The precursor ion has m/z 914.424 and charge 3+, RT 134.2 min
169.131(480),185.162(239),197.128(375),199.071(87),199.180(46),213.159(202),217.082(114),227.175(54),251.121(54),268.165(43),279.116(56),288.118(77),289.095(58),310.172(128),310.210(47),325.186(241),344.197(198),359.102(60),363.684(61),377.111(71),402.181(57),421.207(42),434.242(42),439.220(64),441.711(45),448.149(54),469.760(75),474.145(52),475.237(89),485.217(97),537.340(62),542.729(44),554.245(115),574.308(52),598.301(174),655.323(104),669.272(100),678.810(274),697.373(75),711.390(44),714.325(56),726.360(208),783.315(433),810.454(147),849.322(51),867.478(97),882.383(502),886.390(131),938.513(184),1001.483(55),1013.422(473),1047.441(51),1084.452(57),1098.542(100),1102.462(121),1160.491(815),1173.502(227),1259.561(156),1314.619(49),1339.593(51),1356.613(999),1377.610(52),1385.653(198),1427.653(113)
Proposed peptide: IVPVQC(+57.02)LGAC(+57.02)SEAPVFMVNDDEYK
Reliability: near certain, 99%
Mods: carbamidomethylation on C6 and carbamidomethylation on C10
Bonds covered: 19 of 23
Source protein: NADH-quinone oxidoreductase subunit E (nuoE, O66842)
Protein positions: 122-145
Fragment annotation: a2 at 185.16, internal VP at 197.13, internal SE-H2O at 199.07, b2 at 213.16, internal SE at 217.08, internal FM-CO at 251.12, internal APV at 268.17, internal FM at 279.12, internal SEA at 288.12, internal QC(+57.02) at 289.10, y2 at 310.17, b3 at 310.21, internal PVQ at 325.19, internal PVF at 344.20, internal C(+57.02)SE-H2O at 359.10, internal C(+57.02)SE at 377.11, internal QC(+57.02)L at 402.18, y3-H2O at 421.21, y3 at 439.22, internal AC(+57.02)SE at 448.15, internal NDDE at 474.15, internal PVFM at 475.24, internal PVQC(+57.02) at 485.22, b5 at 537.34, y4 at 554.25, internal PVFMV at 574.31, internal PVQC(+57.02)L at 598.30, internal PVQC(+57.02)LG at 655.32, y5 at 669.27, y11^2+ at 678.81, b6 at 697.37, y12^2+ at 714.33, y6 at 783.32, b7 at 810.45, b8 at 867.48, y7 at 882.38, b9 at 938.51, y8 at 1013.42, b10 at 1098.54, y9 at 1160.49, y10 at 1259.56, b12 at 1314.62, y11-NH3 at 1339.59, y11 at 1356.61, b13 at 1385.65, y12 at 1427.65

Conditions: Sample species: Aquifex aeolicus. Sample details: strain: VF5; material: cells; medium: SME mineral medium with thiosulfate under H2/CO2; time: late exponential phase; extract: total protein extract (5% SDS), S-Trap digestion. The proteins were cleaved with trypsin. Which instrument and fragmentation? Q Exactive and HCD.